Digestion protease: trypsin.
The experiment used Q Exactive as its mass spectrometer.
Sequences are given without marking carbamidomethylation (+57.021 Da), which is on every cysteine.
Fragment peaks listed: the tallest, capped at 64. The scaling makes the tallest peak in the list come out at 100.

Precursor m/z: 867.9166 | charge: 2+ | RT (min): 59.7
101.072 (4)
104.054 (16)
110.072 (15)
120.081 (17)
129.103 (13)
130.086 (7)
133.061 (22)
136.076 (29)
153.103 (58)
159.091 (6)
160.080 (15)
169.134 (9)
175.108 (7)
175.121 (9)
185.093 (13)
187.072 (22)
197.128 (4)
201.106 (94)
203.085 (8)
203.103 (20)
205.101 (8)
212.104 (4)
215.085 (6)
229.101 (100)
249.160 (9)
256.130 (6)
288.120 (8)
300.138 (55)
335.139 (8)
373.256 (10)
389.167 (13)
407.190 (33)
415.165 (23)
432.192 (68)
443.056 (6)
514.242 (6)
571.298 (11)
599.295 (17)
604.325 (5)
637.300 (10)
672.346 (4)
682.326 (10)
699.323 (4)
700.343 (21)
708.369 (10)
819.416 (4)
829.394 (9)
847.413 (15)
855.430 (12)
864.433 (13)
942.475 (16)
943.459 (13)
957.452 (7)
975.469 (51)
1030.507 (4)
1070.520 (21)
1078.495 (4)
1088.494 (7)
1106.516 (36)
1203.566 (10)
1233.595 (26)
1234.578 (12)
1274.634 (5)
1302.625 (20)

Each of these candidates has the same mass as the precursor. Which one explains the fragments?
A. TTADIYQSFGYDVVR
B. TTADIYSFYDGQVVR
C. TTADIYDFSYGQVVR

A, namely TTADIYQSFGYDVVR. In terms of matched b and y ions, the counts are 9 for A, 6 for B and 6 for C.

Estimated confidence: 0.90
Ion assignments:
imm(Y) 136.076
y(10) 1233.595
y(9) 1070.520
b(2) 203.103
imm(F) 120.081
y(8) 942.475
b(4) 389.167
b(2)-H2O 185.093
y(7) 855.430
y(6) 708.369
y(3) 373.256
y(1) 175.121
a(2) 175.108
b(3)-H2O 256.130
imm(Q) 101.072